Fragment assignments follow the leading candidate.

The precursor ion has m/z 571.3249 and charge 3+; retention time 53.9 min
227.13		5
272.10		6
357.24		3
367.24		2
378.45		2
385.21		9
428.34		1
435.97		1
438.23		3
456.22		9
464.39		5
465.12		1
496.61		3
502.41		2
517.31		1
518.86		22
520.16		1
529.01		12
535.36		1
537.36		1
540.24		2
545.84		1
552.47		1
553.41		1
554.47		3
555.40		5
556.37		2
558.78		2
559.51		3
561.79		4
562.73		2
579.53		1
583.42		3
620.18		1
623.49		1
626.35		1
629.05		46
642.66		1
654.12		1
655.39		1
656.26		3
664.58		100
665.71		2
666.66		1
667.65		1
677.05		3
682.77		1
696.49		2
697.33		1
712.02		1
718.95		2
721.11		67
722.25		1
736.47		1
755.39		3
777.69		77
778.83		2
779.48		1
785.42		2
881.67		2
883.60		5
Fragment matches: 664.58 -> y12++, 777.69 -> y14++, 721.11 -> y13++, 629.05 -> y11++, 518.86 -> y14+++, 529.01 -> y9++, 456.22 -> b5, 385.21 -> b4, 272.10 -> b3, 555.40 -> b6, 464.39 -> y8++, 357.24 -> a4, 755.39 -> y6, 656.26 -> b7, 438.23 -> b5-H2O, 556.37 -> b6 iso1
Plausible peptides:
- SALLAVTEGDERPLLK (99%)
Modifications: none
Calculated mass: 1710.9516 Da
Error: +0.7 ppm
Explained intensity: 82%
Bonds covered: 8 of 15
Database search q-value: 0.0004
Measured neutral mass: 1710.953 Da
Stretches of unproven order: S1-A2, G9-D10, E11-K16

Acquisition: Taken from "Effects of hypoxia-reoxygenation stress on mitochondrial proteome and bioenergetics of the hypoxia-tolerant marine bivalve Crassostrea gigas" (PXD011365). Species sampled: Magallana gigas. Experimental condition: material: gill mitochondria. Enzyme: trypsin. MS2 fragmentation method: CID. Expect fragment mass errors of up to 0.5 m/z.